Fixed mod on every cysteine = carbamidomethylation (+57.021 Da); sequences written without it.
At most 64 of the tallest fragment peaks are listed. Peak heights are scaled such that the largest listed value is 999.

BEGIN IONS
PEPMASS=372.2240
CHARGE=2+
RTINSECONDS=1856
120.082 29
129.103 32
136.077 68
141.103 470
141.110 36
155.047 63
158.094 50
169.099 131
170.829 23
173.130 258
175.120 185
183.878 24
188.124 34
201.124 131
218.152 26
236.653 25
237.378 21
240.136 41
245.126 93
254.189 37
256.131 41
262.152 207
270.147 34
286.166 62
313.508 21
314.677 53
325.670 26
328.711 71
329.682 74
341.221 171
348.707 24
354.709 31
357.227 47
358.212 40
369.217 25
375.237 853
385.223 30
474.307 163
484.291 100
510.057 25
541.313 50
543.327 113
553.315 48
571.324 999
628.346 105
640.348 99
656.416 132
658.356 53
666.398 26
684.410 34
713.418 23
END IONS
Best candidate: SLS(-h2o)VSIR
Match probability: 0.45
Lower-ranked matches: SIS(-h2o)VSLR (confidence 0.45)
Leucine and isoleucine cannot be told apart here.
Observed mass: 742.433 Da
Interpreted peaks for the first candidate:
* 375.237 = y3
* 173.130 = a2
* 175.120 = y1
* 341.221 = a4
* 474.307 = y4
* 656.416 = y6
* 201.124 = b2
* 543.327 = y5
* 328.711 = y6++
* 158.094 = y1-NH3
* 357.227 = y3-H2O
* 256.131 = internal S(-h2o)VS
* 358.212 = y3-NH3
* 270.147 = b3
* 369.217 = b4

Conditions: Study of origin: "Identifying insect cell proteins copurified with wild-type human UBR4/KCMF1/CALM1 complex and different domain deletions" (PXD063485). The sample under study is from Trichoplusia ni. The sample: strain: High Five cells; material: purified recombinant human UBR4/KCMF1/CALM1 complex with copurified insect proteins; extract: HisTrap affinity and size-exclusion purification. Cleaved with trypsin. The peptide ions were fragmented by HCD; the mass spectrometer was Orbitrap Exploris 480.